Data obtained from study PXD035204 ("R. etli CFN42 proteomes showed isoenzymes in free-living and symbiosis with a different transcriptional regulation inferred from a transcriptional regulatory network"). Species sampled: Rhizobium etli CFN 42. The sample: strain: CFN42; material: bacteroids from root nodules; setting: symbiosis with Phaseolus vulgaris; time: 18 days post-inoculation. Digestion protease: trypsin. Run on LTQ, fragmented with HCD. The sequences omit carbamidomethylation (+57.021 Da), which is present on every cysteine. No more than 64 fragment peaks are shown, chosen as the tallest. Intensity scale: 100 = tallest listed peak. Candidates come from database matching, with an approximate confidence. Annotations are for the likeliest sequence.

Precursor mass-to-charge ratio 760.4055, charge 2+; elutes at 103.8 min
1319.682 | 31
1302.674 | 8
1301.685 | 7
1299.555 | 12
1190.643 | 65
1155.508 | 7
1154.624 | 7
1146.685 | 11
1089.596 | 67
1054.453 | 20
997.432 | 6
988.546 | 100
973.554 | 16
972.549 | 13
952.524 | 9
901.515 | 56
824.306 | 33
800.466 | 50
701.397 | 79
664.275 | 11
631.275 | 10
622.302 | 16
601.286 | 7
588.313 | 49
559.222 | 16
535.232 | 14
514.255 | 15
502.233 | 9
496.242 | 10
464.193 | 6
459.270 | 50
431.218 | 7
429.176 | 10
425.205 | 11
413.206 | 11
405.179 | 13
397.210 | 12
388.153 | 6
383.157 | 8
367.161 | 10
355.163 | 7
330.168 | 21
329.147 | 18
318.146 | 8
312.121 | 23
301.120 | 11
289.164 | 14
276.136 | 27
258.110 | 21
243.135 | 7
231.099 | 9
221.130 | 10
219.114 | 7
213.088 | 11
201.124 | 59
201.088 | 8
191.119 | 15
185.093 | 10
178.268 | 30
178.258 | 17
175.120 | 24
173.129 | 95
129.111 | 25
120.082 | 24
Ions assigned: 175.120 (y1 +R) | 289.164 (y2 +N) | 459.270 (y4 +GI) | 588.313 (y5 +E) | 701.397 (y6 +I) | 800.466 (y7 +V) | 901.515 (y8 +T) | 988.546 (y9 +S) | 1089.596 (y10 +T) | 1190.643 (y11 +T) | 1319.682 (y12 +E) | 201.124 (b2 +SL) | 330.168 (b3 +E) | 431.218 (b4 +T) | 1301.685 (y12-H2O) | 413.206 (b4-H2O) | 514.255 (b5-H2O) | 601.286 (b6-H2O) | 173.129 (a2) | 213.088 (internal-ET-H2O) | 231.099 (internal-ET) | 243.135 (internal-LE)
Match: SLETTSTVIEGINR [0.99]
Mods: none; Formula: C63H110N18O25; Precursor mass error: +4.9 ppm; Matched intensity: 59%; Cleavages seen: 11 of 13